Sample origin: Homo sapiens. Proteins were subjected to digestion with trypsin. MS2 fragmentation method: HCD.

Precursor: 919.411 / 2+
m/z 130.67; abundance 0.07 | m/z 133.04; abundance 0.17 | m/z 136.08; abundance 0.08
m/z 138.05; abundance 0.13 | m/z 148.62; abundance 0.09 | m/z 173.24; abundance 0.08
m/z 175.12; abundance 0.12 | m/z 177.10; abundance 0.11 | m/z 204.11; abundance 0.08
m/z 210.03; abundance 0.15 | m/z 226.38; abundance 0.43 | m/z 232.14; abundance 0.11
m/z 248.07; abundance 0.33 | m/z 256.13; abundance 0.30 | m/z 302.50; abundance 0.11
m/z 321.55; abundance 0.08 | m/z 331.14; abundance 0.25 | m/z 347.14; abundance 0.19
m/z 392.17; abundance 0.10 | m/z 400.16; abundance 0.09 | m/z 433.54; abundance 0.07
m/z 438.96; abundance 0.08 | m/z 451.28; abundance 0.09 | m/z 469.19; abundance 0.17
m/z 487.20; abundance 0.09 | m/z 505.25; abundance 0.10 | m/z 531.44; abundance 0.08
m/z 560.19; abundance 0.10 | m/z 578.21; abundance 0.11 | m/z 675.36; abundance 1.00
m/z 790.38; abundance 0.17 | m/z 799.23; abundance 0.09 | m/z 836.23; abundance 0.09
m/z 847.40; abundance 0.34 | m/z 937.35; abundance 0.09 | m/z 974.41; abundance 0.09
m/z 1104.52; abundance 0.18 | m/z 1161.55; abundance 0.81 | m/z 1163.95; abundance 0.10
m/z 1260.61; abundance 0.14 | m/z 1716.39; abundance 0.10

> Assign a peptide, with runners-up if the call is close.
SC[+57.0215]VC[+57.0215]AVGWAGN[+0.9840]GILC[+57.0215]GR - 0.99

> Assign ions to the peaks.
133.04  immonium C(cam)
175.12  y1
232.14  y2
248.07  b2
331.14  VC[+57.0215]A internal
347.14  b3
392.17  y3
505.25  y4
560.19  b5-H2O
578.21  b5
675.36  y6
790.38  y7
847.40  y8
1104.52  y10
1161.55  y11
1260.61  y12

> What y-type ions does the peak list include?
y1, y2, y3, y4, y6, y7, y8, y10, y11 and y12.